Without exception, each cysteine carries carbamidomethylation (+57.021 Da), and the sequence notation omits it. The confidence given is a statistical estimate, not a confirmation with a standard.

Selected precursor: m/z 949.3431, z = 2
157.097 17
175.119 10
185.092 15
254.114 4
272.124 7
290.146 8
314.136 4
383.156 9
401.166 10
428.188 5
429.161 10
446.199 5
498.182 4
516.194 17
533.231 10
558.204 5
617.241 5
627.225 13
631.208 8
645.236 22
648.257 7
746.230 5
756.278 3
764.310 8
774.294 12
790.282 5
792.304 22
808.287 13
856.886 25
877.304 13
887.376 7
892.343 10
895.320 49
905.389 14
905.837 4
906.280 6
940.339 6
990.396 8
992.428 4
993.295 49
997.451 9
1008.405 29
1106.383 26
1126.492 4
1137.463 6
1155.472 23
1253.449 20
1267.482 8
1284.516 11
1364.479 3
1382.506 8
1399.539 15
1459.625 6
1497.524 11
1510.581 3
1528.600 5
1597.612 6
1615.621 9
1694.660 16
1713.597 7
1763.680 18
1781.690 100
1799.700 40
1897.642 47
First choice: SPSEDEFLSCDSSS[Phospho]DR (prob. 65%); or SPSEDEFLSCDSS[Phospho]SDR (prob. 30%)
Positional isomers that this scan does not fully resolve.
Protein: Ubiquitin carboxyl-terminal hydrolase 20 (USP20, Q9Y2K6)
Organism: Homo sapiens
Observed mass: 1896.672 Da
What each peak is for the first candidate:
- 157.10: a2
- 175.12: y1
- 185.09: b2
- 254.11: b3-H2O
- 272.12: b3
- 290.15: y2
- 314.14: int PSE
- 383.16: b4-H2O
- 401.17: b4
- 429.16: int PSED
- 446.20: y4-H3PO4
- 498.18: b5-H2O
- 516.19: b5
- 533.23: y5-H3PO4
- 558.20: int PSEDE
- 617.24: a6
- 627.23: y10++
- 631.21: y5
- 645.24: b6
- 648.26: y6-H3PO4
- 746.23: y6
- 764.31: a7
- 774.29: b7-H2O
- 792.30: b7
- 808.29: y7-H3PO4
- 887.38: b8-H2O
- 895.32: y8-H3PO4
- 905.39: b8
- 940.34: p-H2O++
- 992.43: b9
- 993.30: y8
- 1008.41: y9-H3PO4
- 1106.38: y9
- 1155.47: y10-H3PO4
- 1253.45: y10
- 1267.48: b11
- 1284.52: y11-H3PO4
- 1364.48: y11-H2O
- 1399.54: y12-H3PO4
- 1497.52: y12
- 1615.62: y14-H3PO4
- 1713.60: y14

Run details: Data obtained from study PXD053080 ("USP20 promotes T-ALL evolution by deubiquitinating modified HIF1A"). Sample species: Homo sapiens. Conditions of this sample: material: cell lysate immunoprecipitate; genotype: USP20-Flag overexpression; treatment: anti-Flag (USP20-Flag) pull-down. Protease for the digest: trypsin. Run on Orbitrap Exploris 480. These are deconvoluted peaks, so an ion of higher charge, the precursor included, can appear at its 1+ m/z.